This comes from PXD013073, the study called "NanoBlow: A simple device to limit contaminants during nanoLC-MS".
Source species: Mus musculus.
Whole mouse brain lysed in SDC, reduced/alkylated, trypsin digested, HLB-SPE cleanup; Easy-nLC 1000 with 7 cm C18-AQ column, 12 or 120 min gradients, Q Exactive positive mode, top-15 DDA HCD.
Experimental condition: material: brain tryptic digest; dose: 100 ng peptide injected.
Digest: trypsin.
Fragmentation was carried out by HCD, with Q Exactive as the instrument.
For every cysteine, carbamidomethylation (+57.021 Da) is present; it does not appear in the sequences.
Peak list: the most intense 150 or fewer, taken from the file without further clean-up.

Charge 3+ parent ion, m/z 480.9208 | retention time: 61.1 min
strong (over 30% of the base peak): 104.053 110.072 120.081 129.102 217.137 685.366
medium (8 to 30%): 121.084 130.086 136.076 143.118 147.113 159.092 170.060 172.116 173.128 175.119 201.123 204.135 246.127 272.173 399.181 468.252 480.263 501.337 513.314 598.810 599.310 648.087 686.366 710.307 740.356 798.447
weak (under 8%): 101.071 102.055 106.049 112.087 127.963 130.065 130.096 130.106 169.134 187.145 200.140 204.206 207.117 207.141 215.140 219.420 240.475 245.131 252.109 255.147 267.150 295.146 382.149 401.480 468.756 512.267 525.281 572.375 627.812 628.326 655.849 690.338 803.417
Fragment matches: 175.119 y1 | 272.173 y2 | 513.314 y5 | 685.366 y7 | 798.447 y8 | 468.252 y9++ | 525.281 y10++ | 598.810 y11++ | 245.131 b2 | 255.147 y2-NH3 | 217.137 a2 | 252.109 int NH | 399.181 int FNH | 104.053 immonium M | 110.072 immonium H | 112.087 immonium R-NH3 | 120.081 immonium F | 121.084 immonium F M+1 | 468.756 y9++ M+1 | 599.310 y11++ M+1 | 686.366 y7 M+1
ID: MLFNHIGDGALPR (99%)
PTMs: none; Calculated mass: 1439.7344 Da; Precursor mass error: +4.3 ppm; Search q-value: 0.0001; Source protein: Dedicator of cytokinesis protein 4 (Dock4, P59764); Location: 1746-1758; Neutral mass: 1439.741 Da